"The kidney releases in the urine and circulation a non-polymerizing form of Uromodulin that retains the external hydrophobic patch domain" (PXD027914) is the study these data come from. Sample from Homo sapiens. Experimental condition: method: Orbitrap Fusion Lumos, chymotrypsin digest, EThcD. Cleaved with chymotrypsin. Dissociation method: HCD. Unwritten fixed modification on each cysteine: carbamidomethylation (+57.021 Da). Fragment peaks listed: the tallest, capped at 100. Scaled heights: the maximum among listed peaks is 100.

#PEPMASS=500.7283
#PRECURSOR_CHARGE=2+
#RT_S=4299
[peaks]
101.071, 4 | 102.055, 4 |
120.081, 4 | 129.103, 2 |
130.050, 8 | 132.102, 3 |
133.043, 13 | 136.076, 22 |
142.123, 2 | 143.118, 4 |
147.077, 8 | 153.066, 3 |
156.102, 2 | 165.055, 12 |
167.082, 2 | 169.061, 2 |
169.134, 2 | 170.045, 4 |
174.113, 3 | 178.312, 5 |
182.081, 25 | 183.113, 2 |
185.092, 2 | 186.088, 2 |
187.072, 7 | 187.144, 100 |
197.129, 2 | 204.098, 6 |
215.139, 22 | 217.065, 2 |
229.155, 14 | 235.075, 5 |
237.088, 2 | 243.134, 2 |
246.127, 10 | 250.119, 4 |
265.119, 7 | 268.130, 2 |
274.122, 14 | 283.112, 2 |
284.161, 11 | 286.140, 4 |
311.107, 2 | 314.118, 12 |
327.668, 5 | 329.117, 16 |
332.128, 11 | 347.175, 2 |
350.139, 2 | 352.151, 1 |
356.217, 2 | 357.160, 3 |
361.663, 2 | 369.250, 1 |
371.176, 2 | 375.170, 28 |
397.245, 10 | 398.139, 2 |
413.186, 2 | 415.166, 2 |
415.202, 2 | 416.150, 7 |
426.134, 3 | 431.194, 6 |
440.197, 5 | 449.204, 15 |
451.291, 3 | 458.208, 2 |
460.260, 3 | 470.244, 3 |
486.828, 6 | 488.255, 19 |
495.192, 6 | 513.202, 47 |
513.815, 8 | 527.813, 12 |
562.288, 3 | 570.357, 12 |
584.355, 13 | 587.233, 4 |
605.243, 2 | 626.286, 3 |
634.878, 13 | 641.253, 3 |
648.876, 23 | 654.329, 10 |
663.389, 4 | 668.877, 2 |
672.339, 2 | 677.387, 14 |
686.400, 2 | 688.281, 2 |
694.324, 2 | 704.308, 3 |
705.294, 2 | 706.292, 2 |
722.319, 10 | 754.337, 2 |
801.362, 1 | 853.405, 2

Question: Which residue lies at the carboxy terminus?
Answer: The residue is tyrosine (Y).

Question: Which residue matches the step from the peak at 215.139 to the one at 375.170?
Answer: Gap 160.031: cysteine (C) with carbamidomethylation, residue mass 160.031.

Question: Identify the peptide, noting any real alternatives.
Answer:
  TICLPSM(+15.99)Y: 0.99

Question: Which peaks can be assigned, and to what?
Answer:
m/z 133.043: Imm-C(cam)
m/z 136.076: Imm-Y
m/z 167.082: internal PS-H2O
m/z 182.081: y1
m/z 185.092: internal PS
m/z 187.144: a2
m/z 197.129: b2-H2O
m/z 215.139: b2
m/z 217.065: internal SM(+15.99)-H2O
m/z 235.075: internal SM(+15.99)
m/z 246.127: internal IC-CO
m/z 265.119: y2-CH4SO
m/z 274.122: internal IC
m/z 311.107: y2-H2O
m/z 314.118: internal PSM(+15.99)-H2O
m/z 329.117: y2
m/z 332.128: internal PSM(+15.99)
m/z 347.175: a3
m/z 352.151: y3-CH4SO
m/z 357.160: b3-H2O
m/z 371.176: internal CLP
m/z 375.170: b3
m/z 398.139: y3-H2O
m/z 416.150: y3
m/z 449.204: y4-CH4SO
m/z 458.208: internal CLPS
m/z 460.260: a4
m/z 470.244: b4-H2O
m/z 488.255: b4
m/z 495.192: y4-H2O
m/z 513.202: y4
m/z 562.288: y5-CH4SO
m/z 626.286: y5
m/z 654.329: b6-H2O
m/z 672.339: b6
m/z 722.319: y6-CH4SO
m/z 801.362: b7-H2O